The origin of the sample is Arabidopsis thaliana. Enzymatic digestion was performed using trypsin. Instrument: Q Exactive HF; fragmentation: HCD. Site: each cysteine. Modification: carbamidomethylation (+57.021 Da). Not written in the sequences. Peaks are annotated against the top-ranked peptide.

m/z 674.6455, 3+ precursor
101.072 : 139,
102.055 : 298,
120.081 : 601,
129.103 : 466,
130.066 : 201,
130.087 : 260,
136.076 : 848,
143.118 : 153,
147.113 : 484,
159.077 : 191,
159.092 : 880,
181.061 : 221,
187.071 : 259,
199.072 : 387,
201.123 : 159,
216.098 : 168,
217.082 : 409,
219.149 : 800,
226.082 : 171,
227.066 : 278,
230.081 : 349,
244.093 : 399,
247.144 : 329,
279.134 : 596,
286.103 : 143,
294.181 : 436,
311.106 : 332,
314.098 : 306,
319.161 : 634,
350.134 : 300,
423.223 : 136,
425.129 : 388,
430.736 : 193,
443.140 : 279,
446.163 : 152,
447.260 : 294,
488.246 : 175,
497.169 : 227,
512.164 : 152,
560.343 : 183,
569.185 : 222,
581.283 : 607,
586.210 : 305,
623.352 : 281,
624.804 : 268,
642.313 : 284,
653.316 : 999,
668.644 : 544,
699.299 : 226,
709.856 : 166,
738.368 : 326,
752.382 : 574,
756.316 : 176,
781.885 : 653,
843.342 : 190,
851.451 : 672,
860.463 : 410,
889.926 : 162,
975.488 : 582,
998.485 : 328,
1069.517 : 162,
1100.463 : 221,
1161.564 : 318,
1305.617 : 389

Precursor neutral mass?
Computed: 2020.915 Da. Method: (m/z − 1.00728) × 3.

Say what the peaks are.
y1 (147.113), y3 (319.161), y4 (447.260), y5 (560.343), y7 (860.463), y7 2+ (430.736), y8 (975.488), y8 2+ (488.246), y9 (1161.564), y9 2+ (581.283), y10 2+ (624.804), y11 (1305.617), y11 2+ (653.316), y12 2+ (709.856), y13 2+ (738.368), y14 2+ (781.885), y16 2+ (889.926), b2 (244.093), y1-H2O (129.103), y1-NH3 (130.087), b2-H2O (226.082), b2-NH3 (227.066), b3-NH3 (314.098), b4-NH3 (443.140), b6-H2O (586.210), b7-H2O (699.299), b8-H2O (756.316), b9-H2O (843.342), a1 (101.072), a2 (216.098), prec-H2O 3+ (668.644), internal SE-H2O (199.072), internal SE (217.082), imm E (102.055), imm W (159.092)

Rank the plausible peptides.
QDSESGIGSWDWNLKGDK
How sure: 0.99
Other possibilities: none in contention